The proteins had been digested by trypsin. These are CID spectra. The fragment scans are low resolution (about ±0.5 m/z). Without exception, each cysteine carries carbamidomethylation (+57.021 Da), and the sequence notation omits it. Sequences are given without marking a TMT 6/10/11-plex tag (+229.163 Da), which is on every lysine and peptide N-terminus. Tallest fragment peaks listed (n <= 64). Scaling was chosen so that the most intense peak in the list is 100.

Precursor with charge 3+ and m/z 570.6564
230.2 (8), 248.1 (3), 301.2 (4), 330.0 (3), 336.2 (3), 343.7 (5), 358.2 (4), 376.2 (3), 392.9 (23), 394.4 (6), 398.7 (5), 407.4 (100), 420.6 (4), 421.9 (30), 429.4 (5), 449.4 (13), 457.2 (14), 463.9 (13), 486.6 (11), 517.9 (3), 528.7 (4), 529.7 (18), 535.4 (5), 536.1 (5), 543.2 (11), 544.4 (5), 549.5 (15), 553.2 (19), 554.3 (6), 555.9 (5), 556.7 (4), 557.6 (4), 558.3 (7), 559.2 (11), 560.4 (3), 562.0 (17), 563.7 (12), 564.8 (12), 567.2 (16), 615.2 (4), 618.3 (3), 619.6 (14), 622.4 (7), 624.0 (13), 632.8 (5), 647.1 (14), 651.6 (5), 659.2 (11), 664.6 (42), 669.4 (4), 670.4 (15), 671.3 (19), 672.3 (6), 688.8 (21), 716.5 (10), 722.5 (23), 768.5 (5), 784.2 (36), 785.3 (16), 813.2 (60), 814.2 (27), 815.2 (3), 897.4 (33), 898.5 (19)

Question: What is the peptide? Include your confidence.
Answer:
1. QAELLLPGAEFHR (very strong)

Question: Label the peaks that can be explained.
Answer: b1 at 358.2, y7^2 at 407.4, b6^2 at 449.4, y8^2 at 463.9, b3 at 558.3, b9^2 at 562.0, prec-H2O^3 at 564.8, y5 at 659.2, b4 at 671.3, b4 13C at 672.3, b12^2 at 768.5, b5 at 784.2, b5 13C at 785.3, y7 at 813.2, y7 13C at 814.2, b6 at 897.4, b6 13C at 898.5